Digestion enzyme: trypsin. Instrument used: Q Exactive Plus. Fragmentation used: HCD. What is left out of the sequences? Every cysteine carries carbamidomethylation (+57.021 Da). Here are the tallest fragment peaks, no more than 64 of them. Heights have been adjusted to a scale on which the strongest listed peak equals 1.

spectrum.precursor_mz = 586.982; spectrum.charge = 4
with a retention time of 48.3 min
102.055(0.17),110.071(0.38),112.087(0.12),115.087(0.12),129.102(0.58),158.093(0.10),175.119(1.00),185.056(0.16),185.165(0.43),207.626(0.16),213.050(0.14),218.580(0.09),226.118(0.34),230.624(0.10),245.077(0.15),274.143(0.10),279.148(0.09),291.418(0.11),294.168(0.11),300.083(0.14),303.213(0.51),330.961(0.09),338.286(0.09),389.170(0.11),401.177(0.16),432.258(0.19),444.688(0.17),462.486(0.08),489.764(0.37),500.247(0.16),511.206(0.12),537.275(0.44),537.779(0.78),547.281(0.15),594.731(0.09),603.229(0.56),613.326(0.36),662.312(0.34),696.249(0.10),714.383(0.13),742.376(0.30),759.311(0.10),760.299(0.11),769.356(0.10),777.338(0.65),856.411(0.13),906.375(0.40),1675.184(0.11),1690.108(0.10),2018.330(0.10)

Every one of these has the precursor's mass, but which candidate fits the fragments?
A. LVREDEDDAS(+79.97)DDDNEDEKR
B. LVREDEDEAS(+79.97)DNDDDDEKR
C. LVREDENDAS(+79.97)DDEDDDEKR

It's C: LVREDENDAS(+79.97)DDEDDDEKR.

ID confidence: 99%
Peak annotations: 102.055 (immonium E), 112.087 (immonium R-17), 158.093 (y1-17), 175.119 (y1), 185.165 (a2), 207.626 (y3-18^2), 245.077 (int(ED)), 274.143 (y4^2), 303.213 (y2), 389.170 (y6^2), 401.177 (int(RED)), 432.258 (y3), 444.688 (y7-18^2), 500.247 (int(VRED)), 511.206 (y8^2), 547.281 (y4), 603.229 (y10-98^2), 613.326 (b5), 662.312 (y5), 742.376 (b6), 760.299 (y6-17), 777.338 (y6), 856.411 (b7), 906.375 (y7)